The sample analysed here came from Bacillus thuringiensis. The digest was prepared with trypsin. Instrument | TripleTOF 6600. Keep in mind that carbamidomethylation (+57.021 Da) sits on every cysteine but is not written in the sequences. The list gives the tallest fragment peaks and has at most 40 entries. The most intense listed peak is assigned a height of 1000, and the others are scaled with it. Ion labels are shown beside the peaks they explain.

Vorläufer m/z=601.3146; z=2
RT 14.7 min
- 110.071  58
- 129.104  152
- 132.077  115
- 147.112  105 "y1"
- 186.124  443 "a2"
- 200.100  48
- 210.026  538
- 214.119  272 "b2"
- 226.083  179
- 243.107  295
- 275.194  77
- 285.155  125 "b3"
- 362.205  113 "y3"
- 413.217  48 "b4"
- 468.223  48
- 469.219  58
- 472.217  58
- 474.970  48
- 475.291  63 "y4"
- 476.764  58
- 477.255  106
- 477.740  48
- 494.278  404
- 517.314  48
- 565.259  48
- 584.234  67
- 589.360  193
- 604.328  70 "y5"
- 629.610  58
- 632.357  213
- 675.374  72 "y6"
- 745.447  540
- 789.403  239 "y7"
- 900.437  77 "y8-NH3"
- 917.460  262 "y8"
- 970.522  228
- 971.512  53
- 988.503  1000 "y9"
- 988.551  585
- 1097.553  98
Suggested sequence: NVAQNAEISQK, 99%
Modifications: none | Chemical formula: C49H84N16O19 | Calculated mass: 1200.6099 Da | Precursor error: +4.0 ppm | Matched intensity: 40% | Bond coverage: 8 of 10 | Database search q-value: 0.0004 | Residues whose order the peaks leave open: N1-V2, S9-Q10